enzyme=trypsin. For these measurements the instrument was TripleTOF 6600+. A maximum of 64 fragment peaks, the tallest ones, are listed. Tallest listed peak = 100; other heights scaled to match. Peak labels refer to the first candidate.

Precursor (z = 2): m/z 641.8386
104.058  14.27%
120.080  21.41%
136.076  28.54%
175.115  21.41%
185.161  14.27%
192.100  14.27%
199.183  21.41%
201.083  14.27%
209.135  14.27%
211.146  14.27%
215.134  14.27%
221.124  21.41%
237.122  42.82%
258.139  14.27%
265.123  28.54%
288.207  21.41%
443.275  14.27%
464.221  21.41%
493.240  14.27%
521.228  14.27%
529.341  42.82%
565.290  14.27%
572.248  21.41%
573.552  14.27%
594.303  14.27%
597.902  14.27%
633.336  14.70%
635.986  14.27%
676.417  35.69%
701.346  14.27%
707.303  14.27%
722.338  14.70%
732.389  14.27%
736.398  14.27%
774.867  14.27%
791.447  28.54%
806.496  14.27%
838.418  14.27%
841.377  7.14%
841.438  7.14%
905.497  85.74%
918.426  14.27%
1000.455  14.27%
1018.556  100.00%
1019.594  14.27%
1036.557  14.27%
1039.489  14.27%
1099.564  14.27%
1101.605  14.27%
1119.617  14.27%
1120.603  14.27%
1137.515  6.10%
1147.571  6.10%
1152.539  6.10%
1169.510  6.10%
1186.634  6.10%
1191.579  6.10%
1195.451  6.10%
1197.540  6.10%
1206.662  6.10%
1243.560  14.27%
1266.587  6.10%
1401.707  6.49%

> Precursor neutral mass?
A neutral mass of 1281.663 Da follows from (m/z − 1.00728) × 2.

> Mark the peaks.
y2 +LR = 288.207; y4 +QI = 529.341; y5 +F = 676.417; y6 +D = 791.447; y7 +N = 905.497; y8 +L = 1018.556; y9 +T = 1119.617; b2 +YT = 265.123; y9-H2O = 1101.605; a2 = 237.122; precursor-NH3^2+ = 633.336; Imm-F = 120.080; Imm-Y = 136.076

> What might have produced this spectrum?
YTLNDFQILR (prob. 0.90)

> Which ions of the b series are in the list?
b2.

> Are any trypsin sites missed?
No missed sites.

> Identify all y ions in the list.
y2, y4, y5, y6, y7, y8 and y9.